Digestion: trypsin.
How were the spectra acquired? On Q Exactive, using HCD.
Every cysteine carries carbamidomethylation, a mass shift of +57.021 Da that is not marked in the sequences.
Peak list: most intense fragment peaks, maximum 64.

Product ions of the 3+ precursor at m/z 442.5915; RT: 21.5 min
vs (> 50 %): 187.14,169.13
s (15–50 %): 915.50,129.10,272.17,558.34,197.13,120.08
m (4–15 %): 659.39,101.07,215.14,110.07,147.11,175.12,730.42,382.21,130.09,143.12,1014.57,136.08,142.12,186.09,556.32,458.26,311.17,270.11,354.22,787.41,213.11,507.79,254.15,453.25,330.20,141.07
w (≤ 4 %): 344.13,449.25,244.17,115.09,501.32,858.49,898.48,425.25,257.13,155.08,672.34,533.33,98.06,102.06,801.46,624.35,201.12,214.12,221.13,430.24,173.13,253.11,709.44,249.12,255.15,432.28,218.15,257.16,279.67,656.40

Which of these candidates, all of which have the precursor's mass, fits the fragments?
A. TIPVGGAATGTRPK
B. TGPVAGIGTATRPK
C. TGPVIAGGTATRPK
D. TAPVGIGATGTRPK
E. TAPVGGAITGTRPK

A, i.e. TIPVGGAATGTRPK.

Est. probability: 99%
Fragment ions: 147.11 = y1+, 244.17 = y2+, 501.32 = y4+, 558.34 = y5+, 279.67 = y5++, 659.39 = y6+, 330.20 = y6++, 730.42 = y7+, 801.46 = y8+, 858.49 = y9+, 915.50 = y10+, 458.26 = y10++, 1014.57 = y11+, 507.79 = y11++, 556.32 = y12++, 215.14 = b2+, 129.10 = y1-H2O+, 130.09 = y1-NH3+, 898.48 = y10-NH3+, 449.25 = y10-H2O++, 197.13 = b2-H2O+, 187.14 = a2+, 186.09 = internal GGA, 214.12 = internal VGG, 254.15 = internal PVG, 257.13 = internal GGAA, 311.17 = internal PVGG, 382.21 = internal PVGGA, 453.25 = internal PVGGAA